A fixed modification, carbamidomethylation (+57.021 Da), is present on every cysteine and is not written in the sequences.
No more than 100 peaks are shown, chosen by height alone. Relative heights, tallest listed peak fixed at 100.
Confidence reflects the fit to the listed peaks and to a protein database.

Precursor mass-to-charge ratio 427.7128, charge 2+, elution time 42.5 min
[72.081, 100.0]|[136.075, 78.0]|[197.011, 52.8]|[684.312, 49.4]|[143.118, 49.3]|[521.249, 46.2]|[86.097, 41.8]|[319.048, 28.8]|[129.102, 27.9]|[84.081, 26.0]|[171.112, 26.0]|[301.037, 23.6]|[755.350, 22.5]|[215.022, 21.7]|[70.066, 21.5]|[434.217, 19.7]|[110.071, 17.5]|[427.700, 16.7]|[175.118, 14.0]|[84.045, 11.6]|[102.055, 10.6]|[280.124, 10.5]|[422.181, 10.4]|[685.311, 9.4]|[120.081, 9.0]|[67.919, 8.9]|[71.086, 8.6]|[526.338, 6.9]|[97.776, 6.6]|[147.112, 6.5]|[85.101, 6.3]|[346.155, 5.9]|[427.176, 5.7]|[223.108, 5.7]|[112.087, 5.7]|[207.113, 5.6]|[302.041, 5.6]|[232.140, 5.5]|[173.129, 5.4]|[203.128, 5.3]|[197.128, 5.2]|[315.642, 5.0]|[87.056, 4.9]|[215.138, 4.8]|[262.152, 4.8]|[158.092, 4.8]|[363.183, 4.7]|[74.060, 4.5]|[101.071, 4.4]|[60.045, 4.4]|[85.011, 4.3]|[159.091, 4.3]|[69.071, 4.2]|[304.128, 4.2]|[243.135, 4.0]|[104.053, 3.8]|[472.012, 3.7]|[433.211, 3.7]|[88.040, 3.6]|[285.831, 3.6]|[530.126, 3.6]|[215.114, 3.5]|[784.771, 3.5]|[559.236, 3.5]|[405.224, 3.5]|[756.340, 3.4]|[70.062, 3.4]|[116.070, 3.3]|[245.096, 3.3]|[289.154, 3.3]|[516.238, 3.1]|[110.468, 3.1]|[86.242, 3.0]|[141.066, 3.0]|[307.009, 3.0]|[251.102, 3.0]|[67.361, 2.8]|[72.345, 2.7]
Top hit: VAYSAMGR, 0.99
Elemental formula: C36H59N11O11S | Monoisotopic mass: 853.4116 Da | Precursor error: -0.7 ppm | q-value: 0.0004 | Order taken from the database: none
Peaks accounted for: 175.118 y1 +R, 232.140 y2 +G, 363.183 y3 +M, 434.217 y4 +A, 521.249 y5 +S, 684.312 y6 +Y, 755.350 y7 +A, 171.112 b2 +VA, 158.092 y1-NH3, 215.114 y2-NH3, 346.155 y3-NH3, 143.118 a2, 223.108 internal YS-CO, 251.102 internal YS, 60.045 Imm-S, 72.081 Imm-V, 104.053 Imm-M, 112.087 Imm-R-NH3, 136.075 Imm-Y, 685.311 y6 13C

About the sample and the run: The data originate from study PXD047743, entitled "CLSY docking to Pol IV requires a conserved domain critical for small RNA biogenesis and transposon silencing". Organism of origin: Arabidopsis thaliana. The sample: material: flowers, immunoprecipitated. Peptides were produced with trypsin as the protease. The peptides were measured on Q Exactive.